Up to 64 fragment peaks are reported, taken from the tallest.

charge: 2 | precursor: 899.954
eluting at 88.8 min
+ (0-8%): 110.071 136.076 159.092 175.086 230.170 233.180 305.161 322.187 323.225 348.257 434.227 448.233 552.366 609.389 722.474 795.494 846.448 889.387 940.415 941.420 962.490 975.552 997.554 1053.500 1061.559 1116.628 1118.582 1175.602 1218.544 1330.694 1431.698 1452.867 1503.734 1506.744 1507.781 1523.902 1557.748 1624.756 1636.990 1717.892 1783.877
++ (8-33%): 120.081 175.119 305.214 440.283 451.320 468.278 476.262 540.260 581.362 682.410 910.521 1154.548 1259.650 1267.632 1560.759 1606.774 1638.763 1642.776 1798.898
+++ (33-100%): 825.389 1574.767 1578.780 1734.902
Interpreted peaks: 175.119 -> y1, 322.187 -> y2, 540.260 -> y4, 889.387 -> y7, 1218.544 -> y10, 468.278 -> b1, 581.362 -> b2, 682.410 -> b3, 795.494 -> b4, 910.521 -> b5, 997.554 -> b6, 1259.650 -> b8, 1330.694 -> b9, 305.161 -> y2-NH3, 476.262 -> y4-CH4SO, 825.389 -> y7-CH4SO, 940.415 -> y8-CH4SO, 1053.500 -> y9-CH4SO, 1154.548 -> y10-CH4SO, 1267.632 -> y11-CH4SO, 1606.774 -> b11-H2O, 440.283 -> a1, 1798.898 -> p, 120.081 -> imm(F), 136.076 -> imm(Y), 305.214 -> whole tag, 941.420 -> y8-CH4SO isotope
Possible sequences:
1) [TMTpro]-YLTLDSFDAM[Oxidation]FR [0.99]
Chemical formula: C76[13C]7H124N16[15N]2O24S; Share of listed intensity explained: 41%; Measured neutral mass: 1797.893 Da; Stretches of unproven order: F7-D8

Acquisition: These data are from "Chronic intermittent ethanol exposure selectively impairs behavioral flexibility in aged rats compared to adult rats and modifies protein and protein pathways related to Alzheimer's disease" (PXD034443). The sample analysed here came from Rattus norvegicus. Experimental condition: material: hippocampus; time: aged (70 weeks old at start); tmt mix: ethanol gavage and water gavage rats; fraction: 7. Cleavage enzyme: trypsin. The data come from Q Exactive HF.